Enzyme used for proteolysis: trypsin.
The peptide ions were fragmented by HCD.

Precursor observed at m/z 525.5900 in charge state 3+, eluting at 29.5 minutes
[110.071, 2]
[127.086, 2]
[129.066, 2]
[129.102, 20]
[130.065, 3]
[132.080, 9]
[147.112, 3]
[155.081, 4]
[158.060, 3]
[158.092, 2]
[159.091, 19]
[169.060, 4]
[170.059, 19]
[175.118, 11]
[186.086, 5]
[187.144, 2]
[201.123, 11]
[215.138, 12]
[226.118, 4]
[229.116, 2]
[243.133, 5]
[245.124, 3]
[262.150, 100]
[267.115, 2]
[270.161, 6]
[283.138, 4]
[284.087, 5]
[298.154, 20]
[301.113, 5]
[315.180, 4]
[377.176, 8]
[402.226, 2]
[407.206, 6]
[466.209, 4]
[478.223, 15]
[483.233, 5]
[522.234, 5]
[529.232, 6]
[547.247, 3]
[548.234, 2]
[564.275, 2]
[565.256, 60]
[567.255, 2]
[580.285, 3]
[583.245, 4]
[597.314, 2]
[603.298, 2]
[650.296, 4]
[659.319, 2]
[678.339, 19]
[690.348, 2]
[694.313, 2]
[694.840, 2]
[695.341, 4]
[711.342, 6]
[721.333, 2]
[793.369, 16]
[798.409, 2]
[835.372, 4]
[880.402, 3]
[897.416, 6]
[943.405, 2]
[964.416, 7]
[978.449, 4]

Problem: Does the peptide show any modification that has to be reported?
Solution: No, nothing to report.

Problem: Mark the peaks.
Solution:
y_2: 262.150
y_5: 565.256
b_2-NH3: 298.154
y_6: 678.339
W immonium: 159.091
y_7: 793.369
y_4: 478.223
internal-LS: 201.123
y_1: 175.118
y_3: 377.176
b_8: 897.416
internal-QG: 186.086
internal-GQD: 301.113
y_9: 978.449
internal-GPQ: 283.138
internal-GP: 155.081
internal-PQ: 226.118
b_2: 315.180
y_5-H2O: 547.247
b_5-NH3: 580.285
y_2-NH3: 245.124
internal-GP-CO: 127.086
b_2++: 158.092
y_5-NH3: 548.234
y_13++: 694.840
b_5: 597.314
internal-DL: 229.116

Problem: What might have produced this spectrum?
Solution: WKGPQGQDLSTDSR, near certain

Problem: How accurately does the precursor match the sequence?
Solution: theoretical_mz=525.5901; error=-0.2 ppm.

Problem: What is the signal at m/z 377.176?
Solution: Ion: y_3. m/z: 377.176. Corresponds to the last 3 residues (DSR), charge 1+.

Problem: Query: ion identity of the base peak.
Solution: The m/z 262.150 peak is y_2, meaning the last 2 residues (SR), charge 1+.

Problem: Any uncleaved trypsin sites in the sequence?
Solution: 1; cleavage was missed after K2.